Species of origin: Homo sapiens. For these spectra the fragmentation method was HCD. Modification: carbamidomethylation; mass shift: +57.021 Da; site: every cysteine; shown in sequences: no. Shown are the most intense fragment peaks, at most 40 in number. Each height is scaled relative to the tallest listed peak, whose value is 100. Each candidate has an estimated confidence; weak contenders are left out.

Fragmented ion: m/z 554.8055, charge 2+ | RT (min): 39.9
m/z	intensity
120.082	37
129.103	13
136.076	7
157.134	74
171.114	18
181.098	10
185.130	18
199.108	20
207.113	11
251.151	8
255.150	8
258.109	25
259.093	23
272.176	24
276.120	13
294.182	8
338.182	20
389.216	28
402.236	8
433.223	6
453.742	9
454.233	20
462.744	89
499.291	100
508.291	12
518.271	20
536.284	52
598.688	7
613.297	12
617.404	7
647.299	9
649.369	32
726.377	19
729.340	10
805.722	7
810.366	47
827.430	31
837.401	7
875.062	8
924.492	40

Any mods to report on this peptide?
None to report.

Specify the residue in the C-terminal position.
Glutamate, i.e. E.

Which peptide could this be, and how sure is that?
ALPTLSHIQE (very high, 99%)

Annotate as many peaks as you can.
462.74 y8^2
157.13 a2
536.28 internal PTLSH
924.49 y8
649.37 internal PTLSHI
827.43 y7
258.11 y2-H2O
259.09 y2-NH3
454.23 y8-NH3^2
199.11 internal PT
338.18 internal LSH
726.38 y6
171.11 internal PT-CO
185.13 b2
276.12 y2
613.30 y5
181.10 internal PT-H2O
453.74 y8-H2O^2
251.15 internal HI

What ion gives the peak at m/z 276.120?
mz=276.120; ion=y2; description=the last 2 residues (QE), charge 1+

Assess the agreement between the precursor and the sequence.
m/z (calc) = 554.8035; error = +3.6 ppm.